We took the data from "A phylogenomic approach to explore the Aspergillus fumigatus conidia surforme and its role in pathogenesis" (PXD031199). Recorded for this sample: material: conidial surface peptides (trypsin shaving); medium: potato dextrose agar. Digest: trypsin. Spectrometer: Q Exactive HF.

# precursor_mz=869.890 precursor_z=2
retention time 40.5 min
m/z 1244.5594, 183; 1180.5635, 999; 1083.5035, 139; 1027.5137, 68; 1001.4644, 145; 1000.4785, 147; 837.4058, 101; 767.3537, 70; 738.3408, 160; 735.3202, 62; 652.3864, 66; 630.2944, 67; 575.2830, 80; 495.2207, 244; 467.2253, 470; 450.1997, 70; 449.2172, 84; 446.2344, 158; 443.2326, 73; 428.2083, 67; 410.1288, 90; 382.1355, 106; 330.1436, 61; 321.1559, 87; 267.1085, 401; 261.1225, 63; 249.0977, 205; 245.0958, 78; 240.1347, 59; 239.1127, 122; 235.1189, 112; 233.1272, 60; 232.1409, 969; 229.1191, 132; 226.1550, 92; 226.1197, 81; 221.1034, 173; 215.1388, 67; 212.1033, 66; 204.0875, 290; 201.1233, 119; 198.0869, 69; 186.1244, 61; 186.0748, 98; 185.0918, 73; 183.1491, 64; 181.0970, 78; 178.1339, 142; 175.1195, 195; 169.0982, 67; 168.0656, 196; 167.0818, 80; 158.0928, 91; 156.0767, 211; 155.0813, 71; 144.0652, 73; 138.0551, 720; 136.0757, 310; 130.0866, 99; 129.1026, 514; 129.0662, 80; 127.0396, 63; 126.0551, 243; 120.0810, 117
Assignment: IDEHPM[+15.9949]YVYEVDGR [99%]
PTMs: oxidation on M6
Formula: C76H111N19O26S
Theoretical neutral mass: 1737.7668 Da
Share of listed intensity explained: 43%
Specificity: one end was not made by the enzyme
Assigned peaks: 175.1195 y1, 232.1409 y2, 446.2344 y4, 575.2830 y5, 738.3408 y6, 837.4058 y7, 1000.4785 y8, 1244.5594 y10, 229.1191 b2, 495.2207 b4, 158.0928 y1-NH3, 330.1436 y3-NH3, 1180.5635 y10-CH4SO, 201.1233 a2, 467.2253 a4, 382.1355 internal-DEH, 136.0757 imm Y